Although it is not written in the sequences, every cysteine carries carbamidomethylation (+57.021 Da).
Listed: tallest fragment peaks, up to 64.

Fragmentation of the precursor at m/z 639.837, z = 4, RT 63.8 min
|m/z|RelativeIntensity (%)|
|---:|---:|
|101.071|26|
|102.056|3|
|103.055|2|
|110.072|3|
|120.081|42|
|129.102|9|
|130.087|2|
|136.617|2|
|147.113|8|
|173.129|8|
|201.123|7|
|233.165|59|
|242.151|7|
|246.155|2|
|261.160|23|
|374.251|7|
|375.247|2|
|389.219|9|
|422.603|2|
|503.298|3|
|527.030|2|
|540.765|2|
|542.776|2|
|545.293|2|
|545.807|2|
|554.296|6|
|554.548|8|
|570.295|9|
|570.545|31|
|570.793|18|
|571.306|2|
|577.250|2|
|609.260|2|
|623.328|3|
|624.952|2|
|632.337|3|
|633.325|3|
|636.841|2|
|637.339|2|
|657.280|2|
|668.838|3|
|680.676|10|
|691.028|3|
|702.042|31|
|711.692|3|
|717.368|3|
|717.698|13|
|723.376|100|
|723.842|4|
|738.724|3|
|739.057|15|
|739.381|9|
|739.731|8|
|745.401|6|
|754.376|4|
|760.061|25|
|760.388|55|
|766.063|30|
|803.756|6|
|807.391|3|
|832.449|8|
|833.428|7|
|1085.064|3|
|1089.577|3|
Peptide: FLQPGSPRKPPM(ox)DEKSLEEARK
Estimated confidence: highly likely, 90%
Calculated monoisotopic mass: 2555.3166 Da
Share of listed intensity explained: 54%
Source protein: Glutathione S-transferase A1 (GSTA1, P08263)
Protein positions: 197-218
Labelled peaks:
- 147.113: y1
- 374.251: y3
- 503.298: y4
- 632.337: y5
- 832.449: y7
- 1089.577: y9
- 545.293: y9^2
- 691.028: y18^3
- 723.376: y19^3
- 766.063: y20^3
- 803.756: y21^3
- 261.160: b2
- 389.219: b3
- 129.102: y1-H2O
- 130.087: y1-NH3
- 545.807: b10-H2O^2
- 233.165: a2
- 173.129: internal-SL-CO
- 201.123: internal-SL
- 242.151: internal-LQ
- 101.071: imm(Q)
- 102.056: imm(E)
- 120.081: imm(F)

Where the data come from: In terms of species, the sample is from Homo sapiens. The sample: method: Q Exactive, LC-MS/MS. Digestion enzyme: trypsin. Peptides were fragmented with HCD.